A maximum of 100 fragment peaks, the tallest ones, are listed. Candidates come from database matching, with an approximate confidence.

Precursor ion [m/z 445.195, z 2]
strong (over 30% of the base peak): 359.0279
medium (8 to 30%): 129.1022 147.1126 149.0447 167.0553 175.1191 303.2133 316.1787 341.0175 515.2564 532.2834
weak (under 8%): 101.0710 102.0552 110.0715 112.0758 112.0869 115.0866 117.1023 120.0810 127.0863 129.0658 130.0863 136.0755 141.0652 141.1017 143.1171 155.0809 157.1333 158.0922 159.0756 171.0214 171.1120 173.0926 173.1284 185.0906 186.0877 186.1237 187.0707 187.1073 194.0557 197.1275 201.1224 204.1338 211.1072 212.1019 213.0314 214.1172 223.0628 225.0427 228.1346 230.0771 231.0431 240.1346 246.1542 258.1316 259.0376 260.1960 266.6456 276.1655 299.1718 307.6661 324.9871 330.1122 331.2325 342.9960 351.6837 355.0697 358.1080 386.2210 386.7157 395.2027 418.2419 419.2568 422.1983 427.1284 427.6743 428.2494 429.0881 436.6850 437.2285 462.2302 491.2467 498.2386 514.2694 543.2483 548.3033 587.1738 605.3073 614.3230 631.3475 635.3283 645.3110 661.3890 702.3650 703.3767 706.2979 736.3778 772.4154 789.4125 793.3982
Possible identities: {"C(pyrocam)DVNDKR": 0.65, "something else": 0.35}
Measured neutral mass: 888.375 Da
Peak annotations:
ion	m/z
R-NH3 immonium	112.0869
y1-NH3	158.0922
y1	175.1191
a2	231.0431
y4-NH3++	258.1316
b2	259.0376
y4++	266.6456
y2	303.2133
y5-NH3++	307.6661
y5++	316.1787
a3	330.1122
b3	358.1080
y3	418.2419
p-NH3++	436.6850
y4-H2O	514.2694
y4-NH3	515.2564
y4	532.2834
b5	587.1738
y5-NH3	614.3230
y5	631.3475

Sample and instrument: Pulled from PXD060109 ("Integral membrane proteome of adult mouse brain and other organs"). Species: Mus musculus. Recorded for this sample: genotype: wild type; material: lung; extract: integral membrane fraction (carbonate-extracted); time: adult. Proteolysis was carried out with trypsin.